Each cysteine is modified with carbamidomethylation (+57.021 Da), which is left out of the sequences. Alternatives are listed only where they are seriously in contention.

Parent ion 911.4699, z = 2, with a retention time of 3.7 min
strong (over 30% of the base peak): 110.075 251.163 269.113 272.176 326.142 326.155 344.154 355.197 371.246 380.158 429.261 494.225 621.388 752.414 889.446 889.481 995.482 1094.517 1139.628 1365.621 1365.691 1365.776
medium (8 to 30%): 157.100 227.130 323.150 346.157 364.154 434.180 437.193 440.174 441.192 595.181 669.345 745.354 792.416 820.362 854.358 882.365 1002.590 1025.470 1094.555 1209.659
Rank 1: SAGAGIPEHLHMHLVPR
Match probability: 0.99
Alternatives: none close
Calculated monoisotopic mass: 1820.9468 Da; Matched intensity: 36%; Cleavages seen: 9 of 16; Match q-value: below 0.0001; Stretches of unproven order: S1-G5, P7-E8, H13-L14, P16-R17
Annotation:
* 272.176 = y2
* 326.142 = b5-H2O
* 344.154 = b5
* 371.246 = y3
* 621.388 = y5
* 745.354 = int PEHLHM
* 752.414 = y6
* 820.362 = b9
* 889.481 = y7
* 1002.590 = y8
* 1139.628 = y9
* 1365.691 = y11

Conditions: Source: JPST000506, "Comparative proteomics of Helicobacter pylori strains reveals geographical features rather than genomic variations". Conditions of this sample: organism: Helicobacter pylori. Protein digestion was performed with trypsin.